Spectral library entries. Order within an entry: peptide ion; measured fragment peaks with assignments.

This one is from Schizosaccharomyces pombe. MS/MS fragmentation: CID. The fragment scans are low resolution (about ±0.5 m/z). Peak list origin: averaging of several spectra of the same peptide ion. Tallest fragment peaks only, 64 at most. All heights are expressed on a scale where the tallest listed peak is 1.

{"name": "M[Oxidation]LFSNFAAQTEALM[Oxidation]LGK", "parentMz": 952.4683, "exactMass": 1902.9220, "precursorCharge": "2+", "msms": [[317.3, 0.11, "y3"], [408.2, 0.18, "b3"], [464.3, 0.30, "y4"], [577.4, 0.21, "y5"], [648.4, 0.34, "y6 or y12^2"], [739.3, 0.22, "b6-NH3"], [756.3, 0.23, "b6"], [777.4, 0.28, "y7"], [792.2, 0.11], [809.4, 0.12, "b7-H2O"], [810.4, 0.22, "b7-NH3"], [813.6, 0.13], [822.5, 0.17, "y15^2"], [827.3, 0.16, "b7"], [863.4, 0.12], [878.4, 0.70, "y8"], [879.4, 0.23, "y8 isotope"], [880.5, 0.12], [881.4, 0.18, "b8-NH3"], [898.4, 0.19, "b8"], [899.5, 0.14], [902.6, 0.12], [911.7, 0.37], [912.6, 0.15], [916.3, 0.20], [920.7, 0.46], [921.1, 0.18], [925.7, 0.15], [934.4, 0.46], [935.5, 0.27], [943.6, 0.12, "prec-H2O^2"], [988.6, 0.16], [989.5, 0.20], [1006.5, 0.44, "y9"], [1007.5, 0.13, "y9 isotope"], [1009.4, 0.14, "b9-NH3"], [1013.5, 0.11], [1026.3, 0.19, "b9"], [1059.5, 0.11, "y10-H2O"], [1077.5, 1.00, "y10"], [1078.5, 0.29, "y10 isotope"], [1084.6, 0.11], [1110.6, 0.13], [1127.4, 0.11, "b10"], [1148.5, 0.92, "y11"], [1149.6, 0.30, "y11 isotope"], [1256.5, 0.13, "b11"], [1295.6, 0.38, "y12"], [1296.6, 0.17, "y12 isotope"], [1327.4, 0.13, "b12"], [1409.6, 0.23, "y13"], [1410.6, 0.11, "y13 isotope"], [1422.6, 0.14, "b13-H2O"], [1423.6, 0.13], [1440.5, 0.25, "b13"], [1441.6, 0.13, "b13 isotope"], [1496.6, 0.45, "y14"], [1497.7, 0.20, "y14 isotope"], [1587.5, 0.19], [1588.7, 0.12], [1643.7, 0.14, "y15"], [1683.7, 0.11, "b15-NH3"], [1700.7, 0.23, "b15"], [1701.6, 0.14, "b15 isotope"]]}
Conf.: near certain

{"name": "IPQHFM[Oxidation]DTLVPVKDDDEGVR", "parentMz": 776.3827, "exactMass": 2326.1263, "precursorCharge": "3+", "msms": [[460.3, 0.18, "y4"], [461.3, 0.10], [467.4, 0.08, "y8^2"], [536.8, 0.11], [565.3, 0.32, "y10^2"], [565.9, 0.10], [575.4, 0.08, "y5"], [670.5, 0.07], [675.5, 0.09], [679.7, 0.09], [689.1, 0.08], [690.2, 0.14, "y6"], [697.1, 0.11], [699.1, 0.07], [700.9, 0.26], [702.0, 0.06], [703.7, 0.07], [714.0, 0.06], [715.4, 0.08], [718.0, 0.08], [721.8, 0.22, "y13^2"], [722.9, 0.19], [724.0, 0.26], [727.5, 0.08], [738.8, 0.38, "y19^3"], [741.0, 0.33], [743.7, 0.09], [745.8, 0.10], [748.1, 0.11], [749.3, 0.15], [751.2, 0.05], [753.6, 0.18], [755.4, 1.00], [758.4, 0.49], [761.4, 0.18], [764.1, 0.13], [764.7, 0.06], [767.1, 0.47], [767.8, 0.29], [805.3, 0.21, "y7"], [821.5, 0.11], [828.6, 0.06], [856.0, 0.07], [885.3, 0.10, "b7"], [886.3, 0.06, "b7 isotope"], [894.8, 0.09], [926.7, 0.17, "y16^2"], [934.5, 0.28, "b16^2"], [956.2, 0.06], [986.5, 0.07, "b8"], [991.0, 0.07], [995.2, 0.29, "y17^2"], [1018.6, 0.08, "b18-H2O^2"], [1033.6, 0.05], [1050.7, 0.14], [1056.4, 0.13], [1073.6, 0.10], [1099.5, 0.08, "b9"], [1129.6, 0.42, "y10"], [1130.6, 0.12, "y10 isotope"], [1134.4, 0.12], [1145.7, 0.09], [1198.4, 0.30, "b10"], [1199.4, 0.14, "b10 isotope"]]}
Conf.: near certain